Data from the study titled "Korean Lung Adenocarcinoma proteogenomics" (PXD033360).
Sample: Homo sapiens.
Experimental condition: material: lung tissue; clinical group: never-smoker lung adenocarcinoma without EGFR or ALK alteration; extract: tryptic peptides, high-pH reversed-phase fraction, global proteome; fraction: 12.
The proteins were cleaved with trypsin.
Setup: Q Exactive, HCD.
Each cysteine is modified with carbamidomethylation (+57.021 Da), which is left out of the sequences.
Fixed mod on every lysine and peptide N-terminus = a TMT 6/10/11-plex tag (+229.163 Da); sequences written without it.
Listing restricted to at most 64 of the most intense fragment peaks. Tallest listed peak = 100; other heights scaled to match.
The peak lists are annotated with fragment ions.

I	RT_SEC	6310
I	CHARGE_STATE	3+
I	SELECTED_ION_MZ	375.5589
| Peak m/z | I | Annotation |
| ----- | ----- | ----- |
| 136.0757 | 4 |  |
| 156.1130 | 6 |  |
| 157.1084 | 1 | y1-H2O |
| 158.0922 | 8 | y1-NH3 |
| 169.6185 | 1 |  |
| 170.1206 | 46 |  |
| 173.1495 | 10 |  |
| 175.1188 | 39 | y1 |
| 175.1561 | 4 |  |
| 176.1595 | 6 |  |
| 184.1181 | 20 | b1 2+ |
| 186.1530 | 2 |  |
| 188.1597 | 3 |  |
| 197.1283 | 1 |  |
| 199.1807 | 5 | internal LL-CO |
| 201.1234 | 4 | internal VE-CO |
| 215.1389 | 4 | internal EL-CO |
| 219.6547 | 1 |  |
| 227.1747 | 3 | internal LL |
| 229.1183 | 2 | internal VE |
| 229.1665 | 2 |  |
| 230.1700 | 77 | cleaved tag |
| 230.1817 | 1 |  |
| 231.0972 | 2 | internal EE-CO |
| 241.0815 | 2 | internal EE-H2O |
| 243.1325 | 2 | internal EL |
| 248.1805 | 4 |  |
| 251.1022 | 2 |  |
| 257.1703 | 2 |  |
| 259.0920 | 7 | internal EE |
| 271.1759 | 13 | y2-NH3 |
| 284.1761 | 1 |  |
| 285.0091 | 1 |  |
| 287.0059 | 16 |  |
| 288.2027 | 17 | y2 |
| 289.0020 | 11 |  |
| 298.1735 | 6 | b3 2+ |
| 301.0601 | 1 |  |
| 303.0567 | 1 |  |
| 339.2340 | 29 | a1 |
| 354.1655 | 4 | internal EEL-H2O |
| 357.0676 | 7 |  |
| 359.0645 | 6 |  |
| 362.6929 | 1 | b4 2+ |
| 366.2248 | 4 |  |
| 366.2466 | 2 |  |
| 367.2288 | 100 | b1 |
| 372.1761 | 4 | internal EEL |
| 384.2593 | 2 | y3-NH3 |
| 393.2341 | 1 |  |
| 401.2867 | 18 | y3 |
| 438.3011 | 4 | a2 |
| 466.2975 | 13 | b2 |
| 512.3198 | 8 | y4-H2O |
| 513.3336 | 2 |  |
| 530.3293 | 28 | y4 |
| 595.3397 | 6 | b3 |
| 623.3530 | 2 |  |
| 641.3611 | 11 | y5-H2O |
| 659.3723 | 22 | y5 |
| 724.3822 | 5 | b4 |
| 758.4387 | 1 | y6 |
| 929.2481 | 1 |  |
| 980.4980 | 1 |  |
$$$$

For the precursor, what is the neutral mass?
(m/z − 1.00728) × 3 = 1123.655 Da.

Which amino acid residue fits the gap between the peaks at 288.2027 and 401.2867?
The spacing comes out at 113.0840. That corresponds to leucine or isoleucine (L/I), residue mass 113.0841.

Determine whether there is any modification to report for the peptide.
None to report.

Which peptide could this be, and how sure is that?
HVEELLR
Match probability: 99%

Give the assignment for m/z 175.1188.
m/z 175.1188, ion y1, the last residue (R), charge 1+.

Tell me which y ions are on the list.
y1, y2, y3, y4, y5 and y6.

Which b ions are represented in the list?
b1, b2, b3 and b4.